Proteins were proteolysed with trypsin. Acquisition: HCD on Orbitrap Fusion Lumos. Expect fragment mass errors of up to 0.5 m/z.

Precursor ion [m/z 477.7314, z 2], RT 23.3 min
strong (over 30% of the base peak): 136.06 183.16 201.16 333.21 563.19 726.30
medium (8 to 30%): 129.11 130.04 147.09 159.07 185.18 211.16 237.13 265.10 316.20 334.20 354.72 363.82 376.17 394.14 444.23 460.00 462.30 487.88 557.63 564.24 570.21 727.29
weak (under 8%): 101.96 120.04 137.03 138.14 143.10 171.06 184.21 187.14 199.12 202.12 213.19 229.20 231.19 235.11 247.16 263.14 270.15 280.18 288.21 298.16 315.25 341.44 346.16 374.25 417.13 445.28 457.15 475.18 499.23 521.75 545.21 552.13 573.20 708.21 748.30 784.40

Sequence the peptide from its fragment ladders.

Precursor neutral mass is 953.448 Da (m/z 477.7314, charge state 2+).

y series (read from the C-terminus; start 19.018, water plus a proton):
y1 147.09: +128.07 = K/Q
y2 333.21: +186.12 = W
y3 462.30: +129.09 = E
y4 563.19: +100.89 = T
y5 726.30: +163.11 = Y
Gap between the last y ion and the whole peptide (MH+): 228.16 = possibly D + L/I, or E + V, or M + P, or N + N

That gives {228.16}YTEW(K/Q); these steps do not settle the rest.

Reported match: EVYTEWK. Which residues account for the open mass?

228.16: EV, 228.111 by calculation
Total: 953.449 Da calculated, 953.448 Da from the precursor.

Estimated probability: 0.99
Fragment assignments: y1 (147.09); y2 (333.21); y3 (462.30); y4 (563.19); y5 (726.30); y5(2+) (363.82); b2 (229.20); y1-H2O (129.11); y2-H2O (315.25); y2-NH3 (316.20); y3-H2O (444.23); y4-H2O (545.21); y5-H2O(2+) (354.72); b2-H2O (211.16); b3-H2O (374.25); b4-H2O (475.18); a1 (101.96); a2 (201.16); immonium Y (136.06); immonium W (159.07); y4 13C (564.24); y5 13C (727.29)